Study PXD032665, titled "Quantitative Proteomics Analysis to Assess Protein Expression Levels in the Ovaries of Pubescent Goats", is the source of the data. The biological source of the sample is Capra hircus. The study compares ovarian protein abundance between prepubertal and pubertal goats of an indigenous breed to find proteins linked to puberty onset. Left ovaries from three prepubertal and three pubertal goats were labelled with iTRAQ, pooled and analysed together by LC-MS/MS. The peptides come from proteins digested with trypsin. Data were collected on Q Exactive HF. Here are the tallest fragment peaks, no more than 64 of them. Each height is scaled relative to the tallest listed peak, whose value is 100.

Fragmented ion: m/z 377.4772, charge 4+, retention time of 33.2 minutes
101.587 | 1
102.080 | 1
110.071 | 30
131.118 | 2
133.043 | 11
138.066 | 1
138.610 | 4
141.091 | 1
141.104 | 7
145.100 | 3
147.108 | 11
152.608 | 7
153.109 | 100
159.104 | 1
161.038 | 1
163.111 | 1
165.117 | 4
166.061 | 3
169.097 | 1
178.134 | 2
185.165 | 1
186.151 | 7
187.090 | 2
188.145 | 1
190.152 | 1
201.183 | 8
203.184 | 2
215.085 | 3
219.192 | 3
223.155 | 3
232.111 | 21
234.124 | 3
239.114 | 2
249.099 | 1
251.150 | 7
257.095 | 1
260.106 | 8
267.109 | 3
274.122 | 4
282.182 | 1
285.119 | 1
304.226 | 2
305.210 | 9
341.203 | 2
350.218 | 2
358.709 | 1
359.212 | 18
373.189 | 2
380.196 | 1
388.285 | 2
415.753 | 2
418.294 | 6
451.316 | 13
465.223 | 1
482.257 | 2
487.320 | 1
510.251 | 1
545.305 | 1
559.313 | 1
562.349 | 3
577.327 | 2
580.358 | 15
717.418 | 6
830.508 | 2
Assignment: [iTRAQ8plex]-LC[Carbamidomethyl]VLHEK[iTRAQ8plex] [98%]
Precursor error: -3.5 ppm; Matched intensity: 33%; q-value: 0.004; Residues whose order the peaks leave open: C2-V3
Labelled peaks:
y1 +K[iTRAQ8plex]	451.316
y2 +E	580.358
y3 +H	717.418
y3²⁺	359.212
y4 +L	830.508
y4²⁺	415.753
y6²⁺ +C[Carbamidomethyl]V	545.305
b1 +[iTRAQ8plex]-L	418.294
y2-H2O	562.349
VLH internal	350.218
C[Carbamidomethyl]VL internal	373.189
C[Carbamidomethyl]VLH internal	510.251
imm. H	110.071
imm. C(cam)	133.043
tag ion	305.210